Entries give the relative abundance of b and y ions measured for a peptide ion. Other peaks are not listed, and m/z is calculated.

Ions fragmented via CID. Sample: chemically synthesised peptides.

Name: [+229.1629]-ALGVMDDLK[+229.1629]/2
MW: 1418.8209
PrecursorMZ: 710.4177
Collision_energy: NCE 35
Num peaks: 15
301.21 18 b1
376.28 17 y1
414.29 17 b2
471.31 20 b3
489.36 100 y2
570.38 26 b4
604.39 49 y3
719.41 9 y4
816.45 52 b6
850.45 31 y5
931.48 97 b7
949.52 9 y6
1006.54 36 y7
1044.56 12 b8
1119.63 24 y8

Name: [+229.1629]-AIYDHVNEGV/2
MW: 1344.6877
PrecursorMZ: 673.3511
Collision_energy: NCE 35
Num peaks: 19
301.21 4 b1
304.15 1 y3
414.29 3 b2
415.22 23 b5²⁺
418.19 7 y4
464.76 15 b6²⁺
517.26 2 y5
521.78 49 b7²⁺
523.25 1 y9²⁺
577.35 10 b3
586.30 100 b8²⁺
614.81 57 b9²⁺
654.32 5 y6
692.38 15 b4
769.35 1 y7
829.44 18 b5
928.51 32 b6
932.41 1 y8
1042.55 2 b7

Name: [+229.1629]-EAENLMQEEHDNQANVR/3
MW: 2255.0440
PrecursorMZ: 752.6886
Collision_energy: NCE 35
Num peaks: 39
230.14 7 y4²⁺
274.19 7 y2
359.21 10 b1
388.23 14 y3
430.25 9 b2
459.27 34 y4
477.23 45 y8²⁺
541.75 15 y9²⁺
559.29 18 b3
587.33 31 y5
606.27 15 y10²⁺
670.30 12 y11²⁺
673.34 69 b4
701.37 86 y6
720.83 72 b10²⁺
735.82 33 y12²⁺
778.35 69 b11²⁺
786.42 100 b5
792.37 8 y13²⁺
816.40 94 y7
835.37 27 b12²⁺
849.39 9 y14²⁺
899.40 39 b13²⁺
913.91 3 y15²⁺
917.46 78 b6
934.92 18 b14²⁺
949.43 7 y16²⁺
953.45 70 y8
991.94 42 b15²⁺
1041.47 42 b16²⁺
1045.52 32 b7
1082.50 30 y9
1174.56 32 b8
1211.54 24 y10
1303.60 45 b9
1339.60 9 y11
1440.66 2 b10
1470.64 3 y12
1555.69 1 b11

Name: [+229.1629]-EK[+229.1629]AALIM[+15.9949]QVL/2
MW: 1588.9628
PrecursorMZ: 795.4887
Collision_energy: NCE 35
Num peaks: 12
359.21 2 b1
486.32 8 b5²⁺
506.26 2 y4
542.86 11 b6²⁺
616.39 10 y9²⁺
680.41 71 b8²⁺
716.47 11 b2
729.94 100 b9²⁺
858.54 5 b4
971.63 9 b5
1084.71 15 b6
1231.75 5 b7

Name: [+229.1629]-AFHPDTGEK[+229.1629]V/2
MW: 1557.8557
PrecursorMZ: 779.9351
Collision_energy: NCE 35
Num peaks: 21
301.21 21 b1
448.28 32 b2
449.73 9 b6²⁺
475.34 14 y2
487.77 1 y7²⁺
556.30 2 y8²⁺
585.33 56 b3
604.39 2 y3
629.84 2 y9²⁺
661.41 7 y4
682.39 2 b4
721.40 93 b9²⁺
762.46 59 y5
797.41 34 b5
877.48 7 y6
898.46 1 b6
955.48 2 b7
974.54 100 y7
1084.53 8 b8
1111.59 14 y8
1258.66 8 y9

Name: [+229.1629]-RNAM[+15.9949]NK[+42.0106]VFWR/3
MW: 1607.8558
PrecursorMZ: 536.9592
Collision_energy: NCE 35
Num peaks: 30
175.12 19 y1
193.64 5 b1²⁺
250.66 11 b2²⁺
286.18 7 b3²⁺
304.17 2 y4²⁺
359.70 4 b4²⁺
361.20 21 y2
386.27 3 b1
389.22 4 y5²⁺
416.72 8 b5²⁺
446.25 4 y6²⁺
500.31 9 b2
501.77 52 b6²⁺
508.27 74 y3
519.76 55 y7²⁺
551.31 30 b7²⁺
555.28 4 y8²⁺
571.35 5 b3
607.34 65 y4
612.30 3 y9²⁺
624.84 100 b8²⁺
717.88 25 b9²⁺
718.39 71 b4
777.44 18 y5
832.43 15 b5
891.48 15 y6
1038.52 2 y7
1101.60 1 b7
1109.56 2 y8
1248.67 2 b8

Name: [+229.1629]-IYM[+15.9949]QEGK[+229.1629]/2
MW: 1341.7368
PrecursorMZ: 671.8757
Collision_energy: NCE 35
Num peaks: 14
343.25 74 b1
345.70 3 y4²⁺
376.28 25 y1
419.22 2 y5²⁺
433.30 100 y2
506.32 56 b2
562.34 38 y3
653.35 61 b3
690.40 35 y4
781.41 12 b4
837.43 26 y5
910.45 44 b5
967.48 10 b6
1000.50 60 y6

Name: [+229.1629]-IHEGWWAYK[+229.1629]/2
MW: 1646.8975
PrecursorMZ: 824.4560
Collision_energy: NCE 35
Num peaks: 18
343.25 33 b1
376.28 28 y1
480.31 32 b2
539.34 40 y2
584.80 2 y7²⁺
609.36 54 b3
610.38 59 y3
653.33 39 y8²⁺
666.38 23 b4
796.46 94 y4
852.46 29 b5
982.53 20 y5
1038.54 32 b6
1039.56 100 y6
1109.57 23 b7
1168.60 36 y7
1272.64 17 b8
1305.66 63 y8

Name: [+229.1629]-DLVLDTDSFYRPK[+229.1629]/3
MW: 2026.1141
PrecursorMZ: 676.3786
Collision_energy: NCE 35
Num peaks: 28
315.22 3 y3²⁺
345.20 12 b1
376.28 15 y1
458.28 13 b2
470.28 2 y5²⁺
473.33 40 y2
513.80 100 y6²⁺
557.35 23 b3
571.31 4 y7²⁺
621.84 86 y8²⁺
629.43 5 y3
679.35 1 y9²⁺
735.89 15 y10²⁺
777.90 12 b11²⁺
785.46 56 b5
792.49 4 y4
826.43 7 b12²⁺
841.97 22 y12²⁺
886.51 4 b6
939.56 2 y5
1001.54 36 b7
1026.59 3 y6
1088.57 5 b8
1141.62 1 y7
1235.64 1 b9
1242.67 1 y8
1357.69 2 y9
1470.78 1 y10

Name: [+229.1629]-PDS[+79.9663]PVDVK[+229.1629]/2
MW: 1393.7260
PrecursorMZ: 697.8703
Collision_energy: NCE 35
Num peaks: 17
345.22 1 y4²⁺
376.28 100 y1
393.75 2 y5²⁺
442.25 21 b2
475.34 29 y2
477.25 1 y6²⁺
534.76 1 y7²⁺
590.37 7 y3
609.25 7 b3
689.44 12 y4
706.30 2 b4
786.49 48 y5
805.37 3 b5
920.40 13 b6
953.49 6 y6
1019.46 4 b7
1068.52 1 y7

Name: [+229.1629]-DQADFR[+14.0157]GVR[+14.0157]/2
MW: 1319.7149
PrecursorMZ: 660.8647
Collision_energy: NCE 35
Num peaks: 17
189.13 6 y1
288.20 1 y2
331.71 35 y5²⁺
345.22 57 y3
389.22 4 y6²⁺
424.74 1 y7²⁺
473.26 19 b2
488.76 100 b6²⁺
515.34 3 y4
517.27 6 b7²⁺
544.29 25 b3
566.80 13 b8²⁺
777.44 4 y6
806.39 6 b5
848.47 3 y7
976.53 20 y8
1132.59 14 b8

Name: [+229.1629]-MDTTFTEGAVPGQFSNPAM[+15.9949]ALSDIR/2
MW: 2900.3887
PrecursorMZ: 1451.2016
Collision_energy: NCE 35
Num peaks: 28
476.24 10 b2
490.26 1 y4
577.29 3 b3
603.35 1 y5
674.38 4 y6
678.33 6 b4
825.40 9 b5
926.45 14 b6
989.51 8 y9
1039.00 6 y20²⁺
1055.49 22 b7
1103.55 3 y10
1112.51 15 b8
1183.55 55 b9
1190.58 4 y11
1271.10 3 y24²⁺
1282.62 100 b10
1337.65 4 y12
1379.67 3 b11
1522.73 3 y14
1564.75 4 b13
1619.78 54 y15
1711.82 3 b14
1718.85 4 y16
1789.89 1 y17
1846.91 8 y18
1912.89 8 b16
1975.95 3 y19